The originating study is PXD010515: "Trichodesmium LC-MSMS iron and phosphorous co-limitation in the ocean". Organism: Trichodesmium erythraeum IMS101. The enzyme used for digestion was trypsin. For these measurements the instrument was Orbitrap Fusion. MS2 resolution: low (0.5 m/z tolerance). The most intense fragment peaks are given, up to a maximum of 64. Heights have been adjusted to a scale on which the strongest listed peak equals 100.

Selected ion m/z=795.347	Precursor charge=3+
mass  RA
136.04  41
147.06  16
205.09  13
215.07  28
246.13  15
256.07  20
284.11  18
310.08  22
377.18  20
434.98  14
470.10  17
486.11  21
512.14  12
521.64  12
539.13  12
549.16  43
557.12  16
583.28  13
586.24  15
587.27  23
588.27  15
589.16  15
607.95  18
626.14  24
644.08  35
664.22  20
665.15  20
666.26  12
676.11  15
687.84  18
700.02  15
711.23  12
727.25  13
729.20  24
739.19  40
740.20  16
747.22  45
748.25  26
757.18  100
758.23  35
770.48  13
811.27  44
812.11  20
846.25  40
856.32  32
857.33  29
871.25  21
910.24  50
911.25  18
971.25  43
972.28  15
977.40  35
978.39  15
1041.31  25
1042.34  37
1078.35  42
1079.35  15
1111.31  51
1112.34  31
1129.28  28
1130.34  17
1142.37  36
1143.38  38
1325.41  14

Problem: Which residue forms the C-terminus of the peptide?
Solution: The residue is lysine (K).

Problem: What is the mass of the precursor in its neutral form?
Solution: It comes to 2383.019 Da, via (m/z − 1.00728) × 3.

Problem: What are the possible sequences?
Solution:
1) GHDC(+57.02)SSIVDASLTMVM(+15.99)DGDMVK - 99%

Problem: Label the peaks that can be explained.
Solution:
- y1, 147.06
- y2, 246.13
- y3, 377.18
- y5, 549.16
- y6, 664.22
- y7, 811.27
- y8, 910.24
- y9, 1041.31
- y10, 1142.37
- y16^2, 871.25
- b3, 310.08
- b4, 470.10
- b5, 557.12
- b6, 644.08
- b7, 757.18
- b8, 856.32
- b9, 971.25
- b9^2, 486.11
- b10, 1042.34
- b11, 1129.28
- b5-18, 539.13
- b6-18, 626.14
- b7-18, 739.19
- b11-18, 1111.31
- b10^2 or y9^2, 521.64
- b7-18 iso1, 740.20
- b7 iso1, 758.23
- y7 iso1, 812.11
- y8 iso1, 911.25
- b9 iso1, 972.28
- b11-18 iso1, 1112.34
- b11 iso1, 1130.34

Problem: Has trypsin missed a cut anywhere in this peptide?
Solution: It has none.

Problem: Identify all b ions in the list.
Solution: b3, b4, b5, b6, b7, b8, b9, b10 and b11.

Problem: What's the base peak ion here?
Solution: m/z 757.18, ion b7, the first 7 residues (GHDCSSI), charge 1+.